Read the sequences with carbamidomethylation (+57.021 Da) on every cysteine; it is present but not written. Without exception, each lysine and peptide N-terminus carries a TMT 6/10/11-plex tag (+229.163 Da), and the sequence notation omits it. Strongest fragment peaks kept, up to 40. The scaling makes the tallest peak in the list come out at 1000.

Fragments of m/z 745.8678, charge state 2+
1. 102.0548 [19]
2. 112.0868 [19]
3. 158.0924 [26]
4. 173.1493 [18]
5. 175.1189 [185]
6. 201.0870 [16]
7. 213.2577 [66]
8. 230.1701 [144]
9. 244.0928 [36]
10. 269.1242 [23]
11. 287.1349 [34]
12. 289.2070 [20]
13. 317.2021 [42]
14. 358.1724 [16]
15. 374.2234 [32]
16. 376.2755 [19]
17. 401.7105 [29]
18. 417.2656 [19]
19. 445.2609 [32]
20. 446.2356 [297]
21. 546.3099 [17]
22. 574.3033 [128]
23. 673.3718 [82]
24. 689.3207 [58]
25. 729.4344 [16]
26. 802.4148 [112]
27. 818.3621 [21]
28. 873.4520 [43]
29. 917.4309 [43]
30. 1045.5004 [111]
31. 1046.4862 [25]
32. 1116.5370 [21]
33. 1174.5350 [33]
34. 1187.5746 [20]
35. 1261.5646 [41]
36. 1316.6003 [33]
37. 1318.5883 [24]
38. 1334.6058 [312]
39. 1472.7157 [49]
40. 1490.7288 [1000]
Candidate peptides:
- SGAEVEAGDAAER (prob. 0.99)
Modified residues: only the fixed ones
Formula: C57[13C]4H100N17[15N]O25
Monoisotopic mass: 1489.7212 Da
Order not shown by the fragments: G8-D9
Peak labels:
y1 175.1189
y4 446.2356
y7 689.3207
y8 818.3621
y9 917.4309
y12 1174.5350
b1 317.2021
b2 374.2234
b3 445.2609
b4 574.3033
b5 673.3718
b6 802.4148
b7 873.4520
b9 1045.5004
b10 1116.5370
b11 1187.5746
y1-NH3 158.0924
y2-NH3 287.1349
y3-NH3 358.1724
a1 289.2070
a3 417.2656
a4 546.3099
prec 1490.7288
internal AE 201.0870
internal AGD 244.0928
imm E 102.0548
imm R-NH3 112.0868
whole tag 230.1701

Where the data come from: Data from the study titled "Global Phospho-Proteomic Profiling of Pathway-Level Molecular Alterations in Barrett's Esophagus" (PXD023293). The sample material stems from Homo sapiens. The sample: material: esophageal biopsy; multiplexed: Barrett's esophagus, paired adjacent normal and non-Barrett's control biopsies. Digestion protease: trypsin. MS instrument: Q Exactive HF-X. The peak lists were processed by MaxQuant, which moves fragments of known charge to their 1+ m/z.